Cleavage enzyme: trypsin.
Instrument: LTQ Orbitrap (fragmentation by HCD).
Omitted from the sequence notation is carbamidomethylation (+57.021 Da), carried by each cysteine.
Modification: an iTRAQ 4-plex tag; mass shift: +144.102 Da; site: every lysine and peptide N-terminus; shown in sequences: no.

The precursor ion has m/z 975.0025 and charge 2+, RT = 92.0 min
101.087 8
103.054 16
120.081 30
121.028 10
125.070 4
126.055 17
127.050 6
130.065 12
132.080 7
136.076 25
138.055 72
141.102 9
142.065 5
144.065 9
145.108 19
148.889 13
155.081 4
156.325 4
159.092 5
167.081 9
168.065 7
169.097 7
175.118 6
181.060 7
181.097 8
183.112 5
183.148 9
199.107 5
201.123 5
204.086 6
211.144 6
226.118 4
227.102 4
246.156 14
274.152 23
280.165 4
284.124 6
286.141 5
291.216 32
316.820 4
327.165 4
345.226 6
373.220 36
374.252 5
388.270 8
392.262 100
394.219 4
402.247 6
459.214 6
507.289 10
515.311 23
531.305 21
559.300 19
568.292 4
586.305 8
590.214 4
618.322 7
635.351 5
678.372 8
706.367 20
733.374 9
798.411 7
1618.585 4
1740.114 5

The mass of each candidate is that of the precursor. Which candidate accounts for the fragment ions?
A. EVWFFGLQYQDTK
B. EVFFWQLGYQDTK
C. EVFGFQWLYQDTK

A fits best.

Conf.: very high, 99%
Labelled peaks:
* 392.26 = y2
* 373.22 = b2
* 291.22 = y1
* 120.08 = imm. F
* 136.08 = imm. Y
* 274.15 = b1
* 531.31 = a3
* 706.37 = b4
* 559.30 = b3
* 145.11 = intact tag
* 246.16 = a1
* 507.29 = y3
* 678.37 = a4
* 798.41 = y5
* 618.32 = y4-17
* 345.23 = a2
* 635.35 = y4
* 374.25 = y2-18
* 159.09 = imm. W